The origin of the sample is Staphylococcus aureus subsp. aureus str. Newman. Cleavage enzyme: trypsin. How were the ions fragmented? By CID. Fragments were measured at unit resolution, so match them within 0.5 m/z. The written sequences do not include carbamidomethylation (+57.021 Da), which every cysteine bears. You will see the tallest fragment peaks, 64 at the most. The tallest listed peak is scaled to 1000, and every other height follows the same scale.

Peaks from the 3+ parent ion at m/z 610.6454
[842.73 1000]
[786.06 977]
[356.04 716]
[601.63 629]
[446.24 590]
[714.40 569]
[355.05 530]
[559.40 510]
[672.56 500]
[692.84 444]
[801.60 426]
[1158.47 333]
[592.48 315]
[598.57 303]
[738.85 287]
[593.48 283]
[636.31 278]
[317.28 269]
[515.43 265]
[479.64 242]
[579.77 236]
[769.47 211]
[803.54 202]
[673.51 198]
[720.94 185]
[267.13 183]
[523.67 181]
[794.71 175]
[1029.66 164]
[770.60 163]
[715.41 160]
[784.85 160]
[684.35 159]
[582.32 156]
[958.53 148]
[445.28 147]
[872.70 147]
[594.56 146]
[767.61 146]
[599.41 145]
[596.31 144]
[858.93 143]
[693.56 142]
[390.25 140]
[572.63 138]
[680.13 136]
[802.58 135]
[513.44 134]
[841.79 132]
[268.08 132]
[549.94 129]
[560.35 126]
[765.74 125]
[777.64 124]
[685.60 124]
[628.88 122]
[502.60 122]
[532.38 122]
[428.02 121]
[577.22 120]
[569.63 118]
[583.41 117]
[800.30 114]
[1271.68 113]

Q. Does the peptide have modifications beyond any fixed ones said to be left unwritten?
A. Yes, the following: oxidation on M3.

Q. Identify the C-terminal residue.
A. Lysine, i.e. K.

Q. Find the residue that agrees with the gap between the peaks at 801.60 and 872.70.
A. Gap: 71.10 | Match: alanine (A) | Residue mass: 71.04

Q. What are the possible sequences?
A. LEM[+15.9949]PQVDEAELLEGLK (99%)

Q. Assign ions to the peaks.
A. b15++ at 842.73; b14++ at 786.06; y4 at 446.24; b6 at 714.40; y5 at 559.40; y6 or y12++ at 672.56; b12++ at 692.84; y7 at 801.60; b10 at 1158.47; b11++ at 636.31; y3 at 317.28; b9++ at 515.43; b8++ at 479.64; b10++ at 579.77; y13++ at 720.94; y14++ at 794.71; b9 at 1029.66; b6 isotope at 715.41; b8 at 958.53; y8 at 872.70; y15++ at 858.93; b3 at 390.25; y7 isotope at 802.58; y5 isotope at 560.35; b11 at 1271.68

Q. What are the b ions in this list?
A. b3, b6, b8, b9, b10, b11, b12, b14 and b15.

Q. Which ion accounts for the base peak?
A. The peak at m/z 842.73 is b15++: the first 15 residues (LEMPQVDEAELLEGL), charge 2+.

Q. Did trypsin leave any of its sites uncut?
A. It has none.